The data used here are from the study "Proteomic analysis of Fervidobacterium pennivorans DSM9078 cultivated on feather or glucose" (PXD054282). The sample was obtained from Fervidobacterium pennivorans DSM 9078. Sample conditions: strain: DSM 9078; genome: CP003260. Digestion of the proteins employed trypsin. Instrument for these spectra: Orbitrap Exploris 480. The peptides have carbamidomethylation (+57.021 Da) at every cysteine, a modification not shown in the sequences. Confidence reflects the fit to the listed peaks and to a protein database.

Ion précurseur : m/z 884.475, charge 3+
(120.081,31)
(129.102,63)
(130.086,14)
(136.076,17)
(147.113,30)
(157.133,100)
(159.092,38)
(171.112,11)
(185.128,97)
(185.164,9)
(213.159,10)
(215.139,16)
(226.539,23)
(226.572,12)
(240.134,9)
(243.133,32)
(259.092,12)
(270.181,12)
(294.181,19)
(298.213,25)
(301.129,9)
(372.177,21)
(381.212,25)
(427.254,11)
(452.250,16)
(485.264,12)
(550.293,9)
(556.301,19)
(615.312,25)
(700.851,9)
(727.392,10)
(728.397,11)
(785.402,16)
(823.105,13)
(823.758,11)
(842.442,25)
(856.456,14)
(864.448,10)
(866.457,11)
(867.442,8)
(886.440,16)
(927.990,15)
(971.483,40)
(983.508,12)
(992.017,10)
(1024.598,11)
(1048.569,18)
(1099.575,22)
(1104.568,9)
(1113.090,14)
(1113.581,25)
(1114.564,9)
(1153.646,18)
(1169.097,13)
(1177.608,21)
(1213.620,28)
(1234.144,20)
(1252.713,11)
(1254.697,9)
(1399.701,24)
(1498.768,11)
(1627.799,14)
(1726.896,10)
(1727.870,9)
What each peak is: y1 +K 147.113, y2 +F 294.181, y3 +S 381.212, y4 +A 452.250, y5 +Y 615.312, y6 +I 728.397, y7 +N 842.442, y8 +E 971.483, y9 +K 1099.575, y9++ 550.293, y10 +N 1213.620, y11 +W 1399.701, y12 +V 1498.768, y13 +E 1627.799, y15++ +KV 927.990, y16++ +Q 992.017, y17++ +L 1048.569, y18++ +E 1113.090, y19++ +E 1177.608, y19+++ 785.402, y20++ +L 1234.144, y20+++ 823.105, b2 +AL 185.128, b3 +L 298.213, b4 +E 427.254, b5 +E 556.301, b9 1024.598, b10 +E 1153.646, b11 +V 1252.713, y1-H2O 129.102, y1-NH3 130.086, y16-NH3++ 983.508, y18-NH3++ 1104.568, y19-NH3++ 1169.097, a2 157.133, internal LE-CO 215.139, internal LE 243.133, internal EE 259.092, internal WN 301.129, internal LEE 372.177, Imm-F 120.081, Imm-Y 136.076, Imm-W 159.092
Best candidate: ALLEELQKVEVWNKENIYASFK
Reliability: secure
Close rivals: none in contention
Elemental formula: C123H191N29O36
Intensity explained: 80%
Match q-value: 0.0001
Organism: Fervidobacterium pennivorans